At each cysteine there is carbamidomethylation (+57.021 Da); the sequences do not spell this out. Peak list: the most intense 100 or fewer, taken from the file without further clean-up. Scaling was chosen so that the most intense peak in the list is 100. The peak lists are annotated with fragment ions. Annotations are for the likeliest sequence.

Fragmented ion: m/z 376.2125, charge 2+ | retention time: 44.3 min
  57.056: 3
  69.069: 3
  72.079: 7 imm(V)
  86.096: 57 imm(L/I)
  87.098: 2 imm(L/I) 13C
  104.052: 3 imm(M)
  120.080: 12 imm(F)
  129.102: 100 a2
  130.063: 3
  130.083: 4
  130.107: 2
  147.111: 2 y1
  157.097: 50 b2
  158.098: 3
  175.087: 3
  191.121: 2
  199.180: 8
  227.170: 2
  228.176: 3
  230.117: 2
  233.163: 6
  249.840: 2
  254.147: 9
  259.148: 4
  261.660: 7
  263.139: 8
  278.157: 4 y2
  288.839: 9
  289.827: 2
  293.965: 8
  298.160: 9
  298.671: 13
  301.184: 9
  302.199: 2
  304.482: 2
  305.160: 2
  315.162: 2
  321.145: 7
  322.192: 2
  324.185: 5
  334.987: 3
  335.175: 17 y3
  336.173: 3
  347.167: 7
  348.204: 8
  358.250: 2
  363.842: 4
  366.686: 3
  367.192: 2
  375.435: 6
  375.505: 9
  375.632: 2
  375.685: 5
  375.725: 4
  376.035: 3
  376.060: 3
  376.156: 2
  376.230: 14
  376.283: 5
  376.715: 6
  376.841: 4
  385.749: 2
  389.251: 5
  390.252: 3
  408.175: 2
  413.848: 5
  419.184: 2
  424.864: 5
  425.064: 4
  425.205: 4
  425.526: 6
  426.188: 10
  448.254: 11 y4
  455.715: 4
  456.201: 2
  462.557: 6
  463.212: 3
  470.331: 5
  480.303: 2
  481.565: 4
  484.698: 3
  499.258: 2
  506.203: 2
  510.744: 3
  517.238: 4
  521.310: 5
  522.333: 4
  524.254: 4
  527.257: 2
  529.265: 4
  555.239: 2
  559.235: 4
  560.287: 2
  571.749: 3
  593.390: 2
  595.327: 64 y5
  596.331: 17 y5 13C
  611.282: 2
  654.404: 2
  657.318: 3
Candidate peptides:
#1 GVFLGMK - 0.95
Theoretical neutral mass: 750.4098 Da
Precursor error: +0.8 ppm
Share of listed intensity explained: 48%
Bonds covered: 5 of 6
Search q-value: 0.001
Neutral mass: 750.410 Da
Order not fixed by the main ion series: G1-V2

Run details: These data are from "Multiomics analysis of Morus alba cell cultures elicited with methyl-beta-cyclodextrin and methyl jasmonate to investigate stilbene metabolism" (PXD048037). The sample was prepared from Morus alba. Sample conditions: material: suspension culture cells; extract: total protein, phenol extraction, tryptic digest. Digestion was done with trypsin. MS instrument: 6550 iFunnel Q-TOF LC/MS | fragmentation: CID.